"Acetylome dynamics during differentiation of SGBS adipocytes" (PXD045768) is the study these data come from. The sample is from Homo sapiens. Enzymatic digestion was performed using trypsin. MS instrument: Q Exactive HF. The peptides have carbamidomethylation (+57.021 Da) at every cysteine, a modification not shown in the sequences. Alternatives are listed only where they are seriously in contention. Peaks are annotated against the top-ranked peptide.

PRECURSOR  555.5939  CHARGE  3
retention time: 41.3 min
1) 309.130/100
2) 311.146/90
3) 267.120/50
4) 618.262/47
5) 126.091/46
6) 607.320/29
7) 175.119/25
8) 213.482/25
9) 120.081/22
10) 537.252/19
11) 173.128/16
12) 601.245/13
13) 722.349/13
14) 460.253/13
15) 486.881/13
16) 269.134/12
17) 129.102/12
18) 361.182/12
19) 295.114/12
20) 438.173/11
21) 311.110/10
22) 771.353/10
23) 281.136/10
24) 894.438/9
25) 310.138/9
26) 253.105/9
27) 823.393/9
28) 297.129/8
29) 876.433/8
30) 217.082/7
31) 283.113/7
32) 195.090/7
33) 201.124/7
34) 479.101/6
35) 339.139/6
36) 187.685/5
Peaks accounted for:
  120.081 imm F
  126.091 imm K(ac)-NH3
  175.119 y1
  195.090 b2
  361.182 y3
  438.173 b4
  460.253 y4
  601.245 b5
  607.320 y5
  722.349 y6
  771.353 b6
  823.393 y7
  876.433 y8-H2O
  894.438 y8
Candidates:
#1 HGDQYK[Acetyl]ATDFVADR - 99%
Mods: acetylation on K6; Chemical formula: C72H105N21O25; Theoretical neutral mass: 1663.7590 Da; Source protein: Isocitrate dehydrogenase [NADP], mitochondrial (IDH2, P48735); Position in protein: 175-188; Peptide ends: one end was not made by the enzyme; Order taken from the database: H1-G2, D3-Q4, A12-D13